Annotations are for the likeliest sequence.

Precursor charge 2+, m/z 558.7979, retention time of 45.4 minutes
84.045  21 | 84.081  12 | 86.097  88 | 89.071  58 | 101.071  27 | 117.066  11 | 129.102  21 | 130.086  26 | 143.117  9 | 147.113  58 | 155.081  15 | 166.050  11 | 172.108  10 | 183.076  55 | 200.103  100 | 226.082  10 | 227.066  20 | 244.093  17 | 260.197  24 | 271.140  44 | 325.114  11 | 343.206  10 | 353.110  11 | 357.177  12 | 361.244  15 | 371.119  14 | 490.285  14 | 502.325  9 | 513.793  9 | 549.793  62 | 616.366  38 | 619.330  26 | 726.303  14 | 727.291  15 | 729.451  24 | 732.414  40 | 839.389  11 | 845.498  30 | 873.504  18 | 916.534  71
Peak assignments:
- 84.045: imm. E-H2O
- 84.081: imm. K-NH3
- 86.097: imm. L/I
- 101.071: a1
- 129.102: y1-H2O
- 130.086: y1-NH3
- 147.113: y1
- 226.082: b2-H2O
- 227.066: b2-NH3
- 244.093: b2
- 260.197: y2
- 357.177: internal LNE
- 371.119: b4-NH3
- 502.325: y4
- 549.793: prec-H2O++
- 616.366: y5
- 726.303: b7-H2O
- 727.291: b7-NH3
- 729.451: y6
- 839.389: b8-H2O
- 873.504: y8
Leading candidate: QDGSLNELIK (prob. 0.99)
Theoretical neutral mass: 1115.5823 Da
Intensity explained: 50%
Protein: Amino acid ABC transporter substrate-binding protein, PAAT family (Pden_3705, A1B8C8)
Organism: Paracoccus denitrificans
Observed mass: 1115.581 Da
Residues whose order the peaks leave open: Q1-D2, G3-S4, E7-L8
Likely also present: AQALIEETLK, 2+, precursor 558.32. Ions: b2 200.103, b3 271.140, y3 361.244, y4 490.285, y5 619.330, y6 732.414, y7 845.498, y8 916.534

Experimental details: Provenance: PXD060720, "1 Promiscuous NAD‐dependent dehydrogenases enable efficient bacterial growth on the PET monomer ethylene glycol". Source species: Paracoccus denitrificans SD1. Experimental condition: material: cells. The enzyme used for digestion was trypsin. Spectra were recorded on Orbitrap Exploris 480 using HCD fragmentation.